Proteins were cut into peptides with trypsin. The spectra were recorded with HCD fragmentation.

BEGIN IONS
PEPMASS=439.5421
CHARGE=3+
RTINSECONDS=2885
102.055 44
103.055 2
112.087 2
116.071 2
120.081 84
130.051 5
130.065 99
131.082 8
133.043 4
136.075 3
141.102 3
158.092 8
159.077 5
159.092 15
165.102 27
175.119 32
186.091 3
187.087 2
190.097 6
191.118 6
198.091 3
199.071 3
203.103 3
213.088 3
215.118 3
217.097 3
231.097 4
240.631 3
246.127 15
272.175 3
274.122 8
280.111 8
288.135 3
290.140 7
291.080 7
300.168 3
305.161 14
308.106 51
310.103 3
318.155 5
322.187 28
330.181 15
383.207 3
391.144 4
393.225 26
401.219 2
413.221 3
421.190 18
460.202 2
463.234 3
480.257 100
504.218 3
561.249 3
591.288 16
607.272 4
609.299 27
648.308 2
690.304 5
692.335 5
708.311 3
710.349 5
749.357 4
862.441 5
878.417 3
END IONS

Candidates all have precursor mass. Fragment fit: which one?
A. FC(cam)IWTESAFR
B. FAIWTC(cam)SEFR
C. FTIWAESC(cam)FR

The answer is A. Per candidate, the matched b and y ions number 11 for A, 2 for B and 2 for C.

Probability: 99%
Matched peaks:
mz,ion
102.055,imm. E
112.087,imm. R-NH3
120.081,imm. F
131.082,SA-CO internal
133.043,imm. C(cam)
158.092,y1-NH3+
159.077,SA internal
159.092,imm. W
175.119,y1+
203.103,TE-CO internal
213.088,TE-H2O internal
231.097,TE internal
240.631,y4++
246.127,C(cam)I-CO internal
272.175,IW-CO internal
274.122,C(cam)I internal
280.111,a2+
288.135,WT internal
300.168,IW internal
305.161,y2-NH3+
308.106,b2+
322.187,y2+
383.207,IWT-H2O internal
393.225,y3+
401.219,IWT internal
421.190,b3+
460.202,C(cam)IW internal
463.234,y4-NH3+
480.257,y4+
561.249,C(cam)IWT internal
591.288,y5-H2O+
607.272,b4+
609.299,y5+
690.304,b5-H2O+
692.335,y6-H2O+
708.311,b5+
710.349,y6+
878.417,y7-H2O+